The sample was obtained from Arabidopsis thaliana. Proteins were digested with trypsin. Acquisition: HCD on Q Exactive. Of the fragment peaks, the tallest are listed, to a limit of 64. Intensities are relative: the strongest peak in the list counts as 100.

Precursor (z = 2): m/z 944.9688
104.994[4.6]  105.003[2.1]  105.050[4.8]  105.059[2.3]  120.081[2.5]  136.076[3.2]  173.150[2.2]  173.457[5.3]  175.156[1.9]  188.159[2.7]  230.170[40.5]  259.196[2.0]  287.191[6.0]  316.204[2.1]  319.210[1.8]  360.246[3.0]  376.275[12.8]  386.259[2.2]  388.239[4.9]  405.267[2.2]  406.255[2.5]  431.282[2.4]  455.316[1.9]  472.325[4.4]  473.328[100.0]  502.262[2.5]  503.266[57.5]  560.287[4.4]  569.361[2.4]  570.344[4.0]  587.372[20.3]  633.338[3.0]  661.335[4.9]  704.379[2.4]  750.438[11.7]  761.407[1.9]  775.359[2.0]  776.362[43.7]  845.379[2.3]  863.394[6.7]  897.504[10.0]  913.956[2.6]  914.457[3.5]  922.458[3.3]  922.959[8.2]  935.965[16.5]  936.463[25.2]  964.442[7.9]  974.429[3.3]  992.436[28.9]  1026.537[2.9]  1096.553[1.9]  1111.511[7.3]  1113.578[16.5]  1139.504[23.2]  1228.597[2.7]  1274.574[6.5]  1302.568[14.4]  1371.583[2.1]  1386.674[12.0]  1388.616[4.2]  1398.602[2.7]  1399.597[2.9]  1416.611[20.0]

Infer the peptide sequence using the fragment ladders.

The precursor m/z of 944.9688 at charge 2+ translates to a neutral mass of 1887.923 Da.

y ladder, read from the C-terminal end, beginning with water plus a proton (19.018):
y1 376.275: +357.257 = K(+229.16)
y2 473.328: +97.053 = P
y3 587.372: +114.044 = N
y4 750.438: +163.066 = Y
y5 897.504: +147.066 = F
y6 1026.537: +129.033 = E
y7 1113.578: +87.041 = S
y8 1228.597: +115.019 = D
y10 1386.674: +158.077 = a gap (could be A + S, or G + T, in either order)
The gap from the last y ion to the whole peptide (MH+) is 502.26, which corresponds to a gap (could be S + W, after taking off the terminal +229.16, in either order)

The b series is read from the N-terminus and starts from a proton (1.007):
b1 287.191: +286.184 = G with the terminal +229.16
b2 388.239: +101.048 = T
b3 503.266: +115.027 = possibly D
b4 560.287: +57.021 = G
b5 661.335: +101.048 = T
b6 776.362: +115.027 = D
b7 863.394: +87.032 = S
b8 992.436: +129.042 = E
b9 1139.504: +147.068 = F
b10 1302.568: +163.064 = Y
b11 1416.611: +114.043 = N
From the last b ion up to MH+ less water: 454.31 = a gap (could be K(+229.16) + P, in either order)

Putting the steps together: [TMT6plex]-GT[115.027 Da]GTDSEFYNPK[TMT6plex]. This is not a full sequence.

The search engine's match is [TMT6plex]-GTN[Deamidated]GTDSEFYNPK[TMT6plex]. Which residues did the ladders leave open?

115.027 Da is N[Deamidated], whose residues add up to 115.027.
Peptide mass: 1887.926 Da (calculated).

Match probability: 0.99
Labelled peaks: F immonium 120.081 | Y immonium 136.076 | intact tag 230.170 | a1 259.196 | b1 287.191 | a2 360.246 | y1 376.275 | b2 388.239 | y2-18 455.316 | y2 473.328 | b3 503.266 | b4 560.287 | y3-18 569.361 | y3-17 570.344 | y3 587.372 | a5 633.338 | b5 661.335 | y4 750.438 | b6 776.362 | b7-18 845.379 | b7 863.394 | y5 897.504 | parent-18(2+) 935.965 | parent-17(2+) 936.463 | a8 964.442 | b8-18 974.429 | b8 992.436 | y6 1026.537 | y7-17 1096.553 | a9 1111.511 | y7 1113.578 | b9 1139.504 | y8 1228.597 | a10 1274.574 | b10 1302.568 | y10 1386.674 | a11 1388.616 | b11-18 1398.602 | b11-18 isotope 1399.597 | b11 1416.611